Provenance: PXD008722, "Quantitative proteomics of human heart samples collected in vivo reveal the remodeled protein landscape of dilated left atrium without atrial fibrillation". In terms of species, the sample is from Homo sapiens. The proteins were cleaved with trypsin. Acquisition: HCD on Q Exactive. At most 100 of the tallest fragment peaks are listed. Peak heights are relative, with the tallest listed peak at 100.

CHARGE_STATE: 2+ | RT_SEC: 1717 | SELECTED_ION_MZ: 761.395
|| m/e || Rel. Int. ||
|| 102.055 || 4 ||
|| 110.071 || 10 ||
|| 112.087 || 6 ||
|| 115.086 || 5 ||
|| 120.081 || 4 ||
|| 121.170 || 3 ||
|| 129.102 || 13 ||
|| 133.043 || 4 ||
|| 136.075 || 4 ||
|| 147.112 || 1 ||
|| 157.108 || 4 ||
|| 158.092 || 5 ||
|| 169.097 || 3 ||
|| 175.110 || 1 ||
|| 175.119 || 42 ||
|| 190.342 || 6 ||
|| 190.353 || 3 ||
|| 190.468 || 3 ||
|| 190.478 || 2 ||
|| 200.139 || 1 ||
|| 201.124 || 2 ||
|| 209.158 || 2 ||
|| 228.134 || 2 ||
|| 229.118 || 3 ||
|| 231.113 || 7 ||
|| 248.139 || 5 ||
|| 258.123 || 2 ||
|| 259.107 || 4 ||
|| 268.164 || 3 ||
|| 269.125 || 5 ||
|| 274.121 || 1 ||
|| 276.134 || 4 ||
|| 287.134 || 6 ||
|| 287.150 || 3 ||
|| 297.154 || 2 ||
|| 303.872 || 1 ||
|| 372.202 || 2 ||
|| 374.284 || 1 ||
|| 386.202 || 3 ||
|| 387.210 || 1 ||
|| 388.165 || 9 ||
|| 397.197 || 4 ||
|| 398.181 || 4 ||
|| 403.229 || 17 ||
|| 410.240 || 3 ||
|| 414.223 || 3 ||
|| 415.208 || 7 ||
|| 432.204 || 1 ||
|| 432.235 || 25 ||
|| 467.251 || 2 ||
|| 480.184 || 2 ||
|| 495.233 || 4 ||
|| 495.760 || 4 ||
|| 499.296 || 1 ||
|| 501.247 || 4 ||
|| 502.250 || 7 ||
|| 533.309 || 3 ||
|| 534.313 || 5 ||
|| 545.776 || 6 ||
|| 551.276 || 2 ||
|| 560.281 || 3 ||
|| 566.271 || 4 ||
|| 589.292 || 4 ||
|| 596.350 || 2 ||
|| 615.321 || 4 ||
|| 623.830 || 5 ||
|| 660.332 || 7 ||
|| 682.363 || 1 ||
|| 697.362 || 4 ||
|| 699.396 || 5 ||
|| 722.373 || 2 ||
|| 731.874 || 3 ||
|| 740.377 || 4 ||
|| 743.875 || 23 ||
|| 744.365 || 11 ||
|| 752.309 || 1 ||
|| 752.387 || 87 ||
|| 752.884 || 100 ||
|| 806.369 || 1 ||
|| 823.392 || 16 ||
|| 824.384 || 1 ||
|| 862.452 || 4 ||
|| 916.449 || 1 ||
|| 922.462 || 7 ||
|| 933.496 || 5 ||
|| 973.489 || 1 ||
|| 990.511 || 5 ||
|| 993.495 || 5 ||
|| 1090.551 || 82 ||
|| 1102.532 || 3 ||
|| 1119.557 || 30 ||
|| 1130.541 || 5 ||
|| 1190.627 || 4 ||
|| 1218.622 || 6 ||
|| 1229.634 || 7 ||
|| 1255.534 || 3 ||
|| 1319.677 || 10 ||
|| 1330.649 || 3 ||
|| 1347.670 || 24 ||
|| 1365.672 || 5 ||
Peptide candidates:
- QFRPAVYAGEVER | very high
Modifications: none | Calculated monoisotopic mass: 1520.7736 Da | From protein: Uridine diphosphate glucose pyrophosphatase NUDT14 (NUDT14, O95848) | Location: 60-72 | Measured neutral mass: 1520.775 Da
Fragment annotation:
752.88 → precursor-NH3^2+
752.39 → precursor-H2O^2+
1090.55 → y10
175.12 → y1
1119.56 → b10
432.24 → b3
1347.67 → b12
403.23 → y3
823.39 → y7
1319.68 → a12
660.33 → y6
922.46 → y8
1229.63 → y11-NH3
415.21 → b3-NH3
112.09 → imm R-NH3
1218.62 → b11
287.13 → y2-NH3
545.78 → y10^2+
158.09 → y1-NH3
699.40 → b6
933.50 → b8
623.83 → y11^2+
248.14 → a2
990.51 → b9
993.50 → y9
495.76 → b9^2+
259.11 → b2-NH3
589.29 → y5
697.36 → y12^2+
615.32 → y11-NH3^2+
136.08 → imm Y
120.08 → imm F
276.13 → b2
102.06 → imm E
862.45 → b7
1190.63 → a11
157.11 → y1-H2O
1102.53 → b10-NH3
169.10 → PA internal
386.20 → y3-NH3
560.28 → b10^2+
268.16 → PAV internal
1330.65 → b12-NH3
414.22 → b3-H2O
229.12 → EV internal
258.12 → b2-H2O
551.28 → b10-H2O^2+
467.25 → b8^2+
201.12 → EV-CO internal
682.36 → b6-NH3
806.37 → y7-NH3
973.49 → b9-NH3